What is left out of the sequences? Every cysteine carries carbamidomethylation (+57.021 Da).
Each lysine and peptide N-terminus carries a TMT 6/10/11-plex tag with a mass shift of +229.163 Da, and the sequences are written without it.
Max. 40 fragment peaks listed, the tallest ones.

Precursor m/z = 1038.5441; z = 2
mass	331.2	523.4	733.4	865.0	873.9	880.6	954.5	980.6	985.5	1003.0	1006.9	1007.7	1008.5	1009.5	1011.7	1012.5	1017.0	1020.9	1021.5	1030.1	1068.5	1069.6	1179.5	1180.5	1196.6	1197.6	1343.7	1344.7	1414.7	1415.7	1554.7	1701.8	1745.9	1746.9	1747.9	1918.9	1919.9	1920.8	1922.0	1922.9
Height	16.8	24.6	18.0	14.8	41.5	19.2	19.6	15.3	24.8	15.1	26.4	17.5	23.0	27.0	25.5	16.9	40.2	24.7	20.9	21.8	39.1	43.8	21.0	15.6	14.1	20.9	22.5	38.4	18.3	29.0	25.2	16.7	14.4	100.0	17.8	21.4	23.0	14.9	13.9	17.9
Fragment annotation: 523.4 = y_2; 954.5 = y_6; 1011.7 = y_7; 1068.5 = y_8; 1196.6 = y_9; 1343.7 = y_10; 1414.7 = y_11; 1745.9 = y_14; 873.9 = y_14^2; 331.2 = b_1; 733.4 = b_5; 880.6 = b_6; 1008.5 = b_7; 1179.5 = y_9-NH3; 980.6 = a_7; 1012.5 = y_7 M+1; 1180.5 = y_9-NH3 M+1
Rank 1: TPSFAFQGGSNTEFK (very strong)
Chemical formula: C89[13C]8H144N20[15N]2O28
Monoisotopic mass: 2075.0730 Da
Share of listed intensity explained: 37%
Bond coverage: 8 of 14
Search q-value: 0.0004
Protein: E3 SUMO-protein ligase RanBP2 (Ranbp2, Q9ERU9)
Species: Mus musculus
Precursor neutral mass: 2075.074 Da

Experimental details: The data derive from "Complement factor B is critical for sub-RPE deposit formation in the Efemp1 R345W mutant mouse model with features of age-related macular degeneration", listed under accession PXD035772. Material from Mus musculus was analysed. The sample was digested using trypsin. Instrument: Orbitrap Fusion Lumos, CID. Expect fragment mass errors of up to 0.5 m/z.